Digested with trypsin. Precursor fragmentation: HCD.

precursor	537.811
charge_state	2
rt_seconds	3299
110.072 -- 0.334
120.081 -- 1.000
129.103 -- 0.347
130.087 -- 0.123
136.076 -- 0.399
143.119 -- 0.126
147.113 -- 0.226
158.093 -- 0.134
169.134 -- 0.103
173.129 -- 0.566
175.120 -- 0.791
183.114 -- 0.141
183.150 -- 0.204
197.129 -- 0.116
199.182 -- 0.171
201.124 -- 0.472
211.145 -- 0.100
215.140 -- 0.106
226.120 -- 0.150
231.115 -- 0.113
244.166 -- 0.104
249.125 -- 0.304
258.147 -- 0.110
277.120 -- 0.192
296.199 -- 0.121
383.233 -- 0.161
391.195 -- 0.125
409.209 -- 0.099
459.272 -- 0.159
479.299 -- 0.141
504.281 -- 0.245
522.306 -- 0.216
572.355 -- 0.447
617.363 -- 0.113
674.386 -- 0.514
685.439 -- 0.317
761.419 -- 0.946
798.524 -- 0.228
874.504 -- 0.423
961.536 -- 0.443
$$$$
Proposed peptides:
1. LSLSGLLTDR | possible
2. LSLSGILTDR | possible
The sequence fits with Ile and with Leu.
Identified fragments, taking the likeliest candidate: y1-NH3 = 158.093, a2 = 173.129, y1 = 175.120, b2-H2O = 183.114, internal-LT-H2O = 197.129, b2 = 201.124, internal-LT = 215.140, internal-LSG = 258.147, b3-H2O = 296.199, b4-H2O = 383.233, y3 = 391.195, y4 = 504.281, y5 = 617.363, y6 = 674.386, y7 = 761.419, y8 = 874.504, y9 = 961.536